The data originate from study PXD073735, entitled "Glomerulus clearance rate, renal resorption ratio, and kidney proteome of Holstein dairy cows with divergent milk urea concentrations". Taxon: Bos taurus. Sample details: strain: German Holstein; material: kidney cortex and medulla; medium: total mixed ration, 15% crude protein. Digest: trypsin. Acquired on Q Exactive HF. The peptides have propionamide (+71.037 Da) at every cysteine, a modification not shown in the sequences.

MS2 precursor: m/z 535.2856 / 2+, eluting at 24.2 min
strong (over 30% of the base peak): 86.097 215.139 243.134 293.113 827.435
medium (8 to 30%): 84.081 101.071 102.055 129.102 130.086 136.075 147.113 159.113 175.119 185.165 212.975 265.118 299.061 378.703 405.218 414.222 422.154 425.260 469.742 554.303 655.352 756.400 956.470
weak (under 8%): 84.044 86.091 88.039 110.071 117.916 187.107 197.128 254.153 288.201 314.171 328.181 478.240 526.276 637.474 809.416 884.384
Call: LEATTEHIR
Confidence: 0.99
Monoisotopic mass: 1068.5564 Da | Precursor error: +0.3 ppm | Intensity explained: 67% | Bond coverage: 8 of 8 | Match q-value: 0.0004 | From protein: Talin 1 (TLN1, A0AAA9RW41) | Protein positions: 2163-2171 | Observed mass: 1068.557 Da | Specificity: one end was not made by the enzyme
Fragment assignments: 175.12: y1 | 288.20: y2 | 425.26: y3 | 554.30: y4 | 655.35: y5 | 328.18: y5^2 | 756.40: y6 | 378.70: y6^2 | 827.44: y7 | 414.22: y7^2 | 956.47: y8 | 243.13: b2 | 314.17: b3 | 405.22: y7-18^2 | 469.74: y8-18^2 | 215.14: a2 | 526.28: p-18^2 | 84.04: immonium E-18 | 86.10: immonium L/I | 102.06: immonium E | 110.07: immonium H